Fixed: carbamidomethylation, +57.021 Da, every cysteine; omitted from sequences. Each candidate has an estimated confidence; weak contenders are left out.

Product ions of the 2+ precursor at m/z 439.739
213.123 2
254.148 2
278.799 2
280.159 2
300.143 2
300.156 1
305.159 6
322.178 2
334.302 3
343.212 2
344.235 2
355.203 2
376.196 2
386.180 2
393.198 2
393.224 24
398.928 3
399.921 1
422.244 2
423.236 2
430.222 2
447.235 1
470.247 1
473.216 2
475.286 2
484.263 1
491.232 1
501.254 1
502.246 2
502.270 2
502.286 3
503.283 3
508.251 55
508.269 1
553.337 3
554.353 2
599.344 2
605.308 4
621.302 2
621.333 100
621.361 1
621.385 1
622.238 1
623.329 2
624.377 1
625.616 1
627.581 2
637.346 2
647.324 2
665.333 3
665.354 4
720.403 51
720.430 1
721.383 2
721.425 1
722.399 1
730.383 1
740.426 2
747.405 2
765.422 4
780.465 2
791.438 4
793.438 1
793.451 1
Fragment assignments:
- y3 +AFR, 393.224
- y4 +D, 508.251
- y5 +I, 621.333
- y6 +V, 720.403
- y7 +A, 791.438
- y2-NH3, 305.159
- y3-NH3, 376.196
- internal IDA, 300.156
Proposed peptide: SAVIDAFR (confidence 99%)
Modified residues: none; Elemental formula: C39H63N11O12; Calculated mass: 877.4658 Da; Matched intensity: 69%; Bonds covered: 5 of 7; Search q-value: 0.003; Protein match: Elongation factor 2 (NEF87_001175, A0ABY6HN09); Position in protein: 572-579; Neutral mass: 877.463 Da

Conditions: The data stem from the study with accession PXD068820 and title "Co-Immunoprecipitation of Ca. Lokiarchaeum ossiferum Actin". The sample analysed here came from Candidatus Lokiarchaeum ossiferum. Protease used: trypsin. Instrument: timsTOF HT.